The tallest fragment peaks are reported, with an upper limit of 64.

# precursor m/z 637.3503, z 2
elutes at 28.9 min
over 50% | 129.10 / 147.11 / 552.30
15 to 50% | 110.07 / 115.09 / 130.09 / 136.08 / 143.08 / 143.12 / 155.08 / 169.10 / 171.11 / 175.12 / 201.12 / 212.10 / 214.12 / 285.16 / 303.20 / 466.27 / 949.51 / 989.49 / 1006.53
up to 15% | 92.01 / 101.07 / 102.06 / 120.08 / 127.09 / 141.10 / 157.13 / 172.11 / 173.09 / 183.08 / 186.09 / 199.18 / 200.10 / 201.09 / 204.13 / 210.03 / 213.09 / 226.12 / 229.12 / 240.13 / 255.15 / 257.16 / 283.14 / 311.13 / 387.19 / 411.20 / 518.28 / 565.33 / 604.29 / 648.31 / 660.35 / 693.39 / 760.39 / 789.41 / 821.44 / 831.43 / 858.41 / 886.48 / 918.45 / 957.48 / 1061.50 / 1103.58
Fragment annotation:
101.07  Imm-Q
129.10  y1-H2O
130.09  y1-NH3
136.08  Imm-Y
143.12  a2
147.11  y1
171.11  b2
186.09  int. GGA
212.10  int. PGG
226.12  int. APG
283.14  int. APGG
303.20  y3
411.20  int. PGGAQ
466.27  y4
552.30  y11++
565.33  y5
693.39  y6
821.44  y7
949.51  y9
1006.53  y10
1103.58  y11
Assignment: VAPGGAQQVYGVK
Confidence: 99%
PTMs: none
Molecular formula: C57H92N16O17
Theoretical neutral mass: 1272.6826 Da
Precursor mass error: +2.7 ppm
Explained intensity: 50%
Cleavages seen: 9 of 12
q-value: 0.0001
Source protein: Glutamate-1-semialdehyde 2,1-aminomutase (PANT1444_LOCUS8725, A0A7S0HM76)
Protein positions: 413-425
Organism: Phaeocystis antarctica

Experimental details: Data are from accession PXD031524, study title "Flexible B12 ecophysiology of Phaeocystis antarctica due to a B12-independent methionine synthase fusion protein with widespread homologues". Origin (species): Phaeocystis antarctica. Protease used: trypsin. The data come from Q Exactive.